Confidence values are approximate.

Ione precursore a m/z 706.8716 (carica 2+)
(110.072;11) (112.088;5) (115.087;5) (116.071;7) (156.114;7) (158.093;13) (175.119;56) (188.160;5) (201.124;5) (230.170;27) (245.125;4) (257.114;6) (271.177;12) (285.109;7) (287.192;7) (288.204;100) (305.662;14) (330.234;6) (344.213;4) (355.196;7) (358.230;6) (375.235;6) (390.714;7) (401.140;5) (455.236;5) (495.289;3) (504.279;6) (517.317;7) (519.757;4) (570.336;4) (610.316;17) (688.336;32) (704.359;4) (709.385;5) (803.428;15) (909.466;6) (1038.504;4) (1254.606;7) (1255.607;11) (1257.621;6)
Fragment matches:
110.072,imm. H
112.088,imm. R-NH3
158.093,y1-NH3
175.119,y1
201.124,internal LS
230.170,whole tag
245.125,y2-NH3
287.192,b1
330.234,a2
355.196,b5++
358.230,b2
375.235,y3
390.714,b6++
455.236,b7++
495.289,b3
504.279,y4
519.757,b8++
610.316,b4
704.359,y6
709.385,b5
803.428,y7
909.466,b7
1038.504,b8
Best candidate: [TMT6plex]-GAHDVAEELSR (prob. 99%)
Calculated mass: 1411.7258 Da
Intensity explained: 49%
Residues whose order the peaks leave open: L9-S10

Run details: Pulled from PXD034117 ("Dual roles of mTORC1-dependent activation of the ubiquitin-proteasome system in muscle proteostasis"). Source species: Mus musculus. Sample conditions: material: skeletal muscle. Proteins were cut into peptides with trypsin. These spectra were measured on Q Exactive HF.